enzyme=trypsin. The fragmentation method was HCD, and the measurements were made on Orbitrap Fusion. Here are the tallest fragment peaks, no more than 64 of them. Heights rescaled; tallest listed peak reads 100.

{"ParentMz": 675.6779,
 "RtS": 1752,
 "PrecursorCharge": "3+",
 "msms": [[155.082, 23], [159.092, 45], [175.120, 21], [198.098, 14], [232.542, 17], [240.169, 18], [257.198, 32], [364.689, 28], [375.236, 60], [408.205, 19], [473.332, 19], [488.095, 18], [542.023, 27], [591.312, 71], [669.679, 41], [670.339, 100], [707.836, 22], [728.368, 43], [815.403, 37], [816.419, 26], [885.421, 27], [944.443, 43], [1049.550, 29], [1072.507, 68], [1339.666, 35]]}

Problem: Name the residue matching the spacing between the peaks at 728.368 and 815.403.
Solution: The spacing comes out at 87.035. That corresponds to serine (S), residue mass 87.032.

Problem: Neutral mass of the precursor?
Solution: 2024.012 Da [(m/z − 1.00728) × 3].

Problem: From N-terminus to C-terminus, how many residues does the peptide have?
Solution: 18 residues.

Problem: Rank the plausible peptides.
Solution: {"KKWENPGLGAESHTDSLR": "confident, 99%"}

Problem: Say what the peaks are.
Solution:
670.34,y13++
591.31,y5
1072.51,y10
375.24,y3
159.09,imm(W)
944.44,y8
728.37,y6
669.68,parent-H2O+++
815.40,y7
1339.67,y13
257.20,b2
364.69,y6++
155.08,internal PG
175.12,y1
408.21,y7++
240.17,b2-NH3

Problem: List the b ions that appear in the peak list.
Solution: b2.